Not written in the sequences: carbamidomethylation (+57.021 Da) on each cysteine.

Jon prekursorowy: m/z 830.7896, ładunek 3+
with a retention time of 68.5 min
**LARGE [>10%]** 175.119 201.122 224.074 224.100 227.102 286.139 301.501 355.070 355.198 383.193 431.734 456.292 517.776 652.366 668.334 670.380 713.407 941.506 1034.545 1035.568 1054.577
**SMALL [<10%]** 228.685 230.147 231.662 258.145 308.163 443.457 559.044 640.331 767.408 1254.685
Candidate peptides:
1) DGLPEGVPSVTLATVLPMAWPALR (prob. 90%)
Theoretical neutral mass: 2489.3352 Da
Bond coverage: 9 of 23
Precursor neutral mass: 2489.347 Da
Order not shown by the fragments: D1-L3, E5-V7, P8-A13, T14-V15, P17-M18, A19-W20, P21-L23
Marked peaks:
y8	941.506
y9	1054.577
y4	456.292
b4	383.193
y6	713.407
b3	286.139
PE internal	227.102
y1	175.119
b7	668.334
a4	355.198
VT internal	201.122
y11	1254.685
a7	640.331
a3	258.145

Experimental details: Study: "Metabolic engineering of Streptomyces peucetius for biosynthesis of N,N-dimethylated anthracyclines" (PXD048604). Taxon: Streptomyces peucetius subsp. caesius. Cleaved with trypsin. Instrument = Q Exactive HF; fragmentation = HCD.